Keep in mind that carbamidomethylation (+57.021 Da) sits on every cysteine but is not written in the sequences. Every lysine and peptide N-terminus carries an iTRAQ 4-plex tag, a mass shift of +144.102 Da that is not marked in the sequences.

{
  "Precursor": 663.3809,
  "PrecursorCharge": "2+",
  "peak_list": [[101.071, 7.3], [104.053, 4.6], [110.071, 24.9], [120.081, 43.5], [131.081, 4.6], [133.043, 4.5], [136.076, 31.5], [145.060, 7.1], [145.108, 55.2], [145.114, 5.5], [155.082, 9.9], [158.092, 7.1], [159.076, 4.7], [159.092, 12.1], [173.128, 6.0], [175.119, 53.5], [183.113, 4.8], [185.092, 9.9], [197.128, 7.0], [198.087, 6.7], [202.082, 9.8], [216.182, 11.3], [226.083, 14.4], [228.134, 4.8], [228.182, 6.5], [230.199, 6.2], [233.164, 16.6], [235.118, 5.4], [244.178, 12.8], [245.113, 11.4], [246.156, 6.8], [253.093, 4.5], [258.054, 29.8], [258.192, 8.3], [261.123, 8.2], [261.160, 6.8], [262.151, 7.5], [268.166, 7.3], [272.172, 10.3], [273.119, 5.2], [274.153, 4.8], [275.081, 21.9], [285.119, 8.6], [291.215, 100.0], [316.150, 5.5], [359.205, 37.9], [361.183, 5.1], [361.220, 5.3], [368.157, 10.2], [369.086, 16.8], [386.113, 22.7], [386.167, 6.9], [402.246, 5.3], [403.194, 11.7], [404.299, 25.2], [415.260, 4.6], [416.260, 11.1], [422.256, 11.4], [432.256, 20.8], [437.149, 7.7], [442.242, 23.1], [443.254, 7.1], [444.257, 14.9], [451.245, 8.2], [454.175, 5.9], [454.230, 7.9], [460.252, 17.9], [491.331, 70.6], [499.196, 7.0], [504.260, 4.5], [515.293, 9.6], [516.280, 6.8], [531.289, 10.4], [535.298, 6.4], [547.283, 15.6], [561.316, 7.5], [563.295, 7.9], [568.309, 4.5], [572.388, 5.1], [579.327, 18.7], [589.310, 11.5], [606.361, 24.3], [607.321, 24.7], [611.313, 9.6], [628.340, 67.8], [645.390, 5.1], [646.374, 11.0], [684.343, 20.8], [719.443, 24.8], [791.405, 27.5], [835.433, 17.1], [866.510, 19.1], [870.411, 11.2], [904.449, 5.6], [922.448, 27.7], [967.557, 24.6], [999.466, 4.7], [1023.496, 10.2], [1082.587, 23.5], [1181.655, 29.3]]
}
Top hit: VDTFLDSLK (prob. 99%)
Calculated monoisotopic mass: 1324.7482 Da
Mass error: -0.7 ppm
Explained intensity: 41%
Backbone bonds with an ion: 8 of 8
Taxon: Mus musculus
Precursor neutral mass: 1324.747 Da
Order not fixed by the main ion series: none
Marked peaks: 291.215 -> y1, 404.299 -> y2, 491.331 -> y3, 606.361 -> y4, 719.443 -> y5, 866.510 -> y6, 967.557 -> y7, 1082.587 -> y8, 244.178 -> b1, 359.205 -> b2, 460.252 -> b3, 607.321 -> b4, 835.433 -> b6, 442.242 -> b3-H2O, 589.310 -> b4-H2O, 904.449 -> b7-H2O, 216.182 -> a1, 432.256 -> a3, 579.327 -> a4, 316.150 -> internal-LDS, 120.081 -> F immonium, 145.108 -> cleaved tag

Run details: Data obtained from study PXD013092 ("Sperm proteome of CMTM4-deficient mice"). Sample source (organism): Mus musculus. Experimental condition: material: sperm; itraq mix: Cmtm4 knockout and wild type. For digestion, trypsin was used. Instrument = Q Exactive.